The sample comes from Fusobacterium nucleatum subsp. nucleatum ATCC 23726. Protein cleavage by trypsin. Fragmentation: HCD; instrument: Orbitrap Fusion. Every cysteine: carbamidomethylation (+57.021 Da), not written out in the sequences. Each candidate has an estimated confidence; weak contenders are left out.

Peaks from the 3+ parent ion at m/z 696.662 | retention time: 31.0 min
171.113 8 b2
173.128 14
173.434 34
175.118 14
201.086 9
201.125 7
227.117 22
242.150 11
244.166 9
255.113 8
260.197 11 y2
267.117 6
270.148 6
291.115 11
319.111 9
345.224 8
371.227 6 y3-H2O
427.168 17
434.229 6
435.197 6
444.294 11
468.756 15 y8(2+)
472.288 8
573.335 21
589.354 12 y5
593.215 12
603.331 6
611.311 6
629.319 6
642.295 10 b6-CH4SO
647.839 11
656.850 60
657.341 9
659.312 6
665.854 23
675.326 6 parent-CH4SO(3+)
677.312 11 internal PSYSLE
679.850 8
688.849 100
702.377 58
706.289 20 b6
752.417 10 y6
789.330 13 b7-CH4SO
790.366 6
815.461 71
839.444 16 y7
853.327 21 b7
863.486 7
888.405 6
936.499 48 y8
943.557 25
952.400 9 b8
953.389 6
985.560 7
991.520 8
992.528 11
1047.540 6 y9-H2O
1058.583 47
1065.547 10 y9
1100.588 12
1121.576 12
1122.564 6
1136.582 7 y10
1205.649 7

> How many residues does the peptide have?
Residue count: 18.

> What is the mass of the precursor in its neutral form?
Evaluating 3 × (m/z − 1.00728) gives 2086.964 Da.

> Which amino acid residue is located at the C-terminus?
Residue: lysine (K).

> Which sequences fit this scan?
  LGCDM(+15.99)LM(+15.99)VAEPSYSLELK [firm, 99%]

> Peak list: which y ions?
y2, y5, y6, y7, y8, y9 and y10.